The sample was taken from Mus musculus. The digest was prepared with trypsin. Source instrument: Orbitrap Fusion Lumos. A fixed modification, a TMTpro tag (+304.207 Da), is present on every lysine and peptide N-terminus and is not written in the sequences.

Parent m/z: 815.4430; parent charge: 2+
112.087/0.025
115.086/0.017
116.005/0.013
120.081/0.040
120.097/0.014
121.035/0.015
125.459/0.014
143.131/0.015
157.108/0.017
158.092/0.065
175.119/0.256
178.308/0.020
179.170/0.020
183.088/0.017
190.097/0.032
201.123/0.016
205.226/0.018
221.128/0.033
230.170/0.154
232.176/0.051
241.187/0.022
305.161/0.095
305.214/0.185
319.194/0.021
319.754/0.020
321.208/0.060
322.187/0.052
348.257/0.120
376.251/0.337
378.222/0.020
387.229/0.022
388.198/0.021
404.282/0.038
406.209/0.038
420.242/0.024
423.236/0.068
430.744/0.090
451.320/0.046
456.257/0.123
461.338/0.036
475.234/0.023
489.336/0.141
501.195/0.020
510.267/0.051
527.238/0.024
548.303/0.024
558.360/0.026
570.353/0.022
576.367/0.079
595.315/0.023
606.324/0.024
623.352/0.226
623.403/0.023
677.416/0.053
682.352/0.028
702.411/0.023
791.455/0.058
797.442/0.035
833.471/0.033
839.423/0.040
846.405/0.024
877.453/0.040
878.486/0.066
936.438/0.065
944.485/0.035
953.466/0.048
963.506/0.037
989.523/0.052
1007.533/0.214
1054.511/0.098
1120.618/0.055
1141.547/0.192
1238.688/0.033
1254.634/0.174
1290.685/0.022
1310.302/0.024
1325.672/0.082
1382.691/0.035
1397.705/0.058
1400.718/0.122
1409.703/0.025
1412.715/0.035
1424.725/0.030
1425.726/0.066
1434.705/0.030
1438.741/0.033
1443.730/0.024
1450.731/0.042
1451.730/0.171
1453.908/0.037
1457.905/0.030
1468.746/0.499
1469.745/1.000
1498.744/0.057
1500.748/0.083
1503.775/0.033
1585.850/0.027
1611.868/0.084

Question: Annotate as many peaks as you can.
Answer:
y1 175.119
y2 322.187
y3 423.236
y4 510.267
y5 623.352
y7 839.423
y8 953.466
y9 1054.511
y10 1141.547
y11 1254.634
b1 376.251
b2 489.336
b3 576.367
b4 677.416
b5 791.455
b6 878.486
b7 1007.533
b8 1120.618
y1-H2O 157.108
y1-NH3 158.092
y2-NH3 305.161
y3-NH3 406.209
y5-NH3 606.324
y8-NH3 936.438
b3-H2O 558.360
b7-H2O 989.523
b10-H2O 1290.685
b11-NH3 1438.741
a1 348.257
a2 461.338
internal-LS 201.123
imm. R-NH3 112.087
imm. F 120.081
intact tag 305.214

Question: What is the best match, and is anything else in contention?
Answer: ALSTNSELSTFR, 99%

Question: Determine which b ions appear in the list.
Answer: b1, b2, b3, b4, b5, b6, b7 and b8.

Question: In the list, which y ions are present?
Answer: y1, y2, y3, y4, y5, y7, y8, y9, y10 and y11.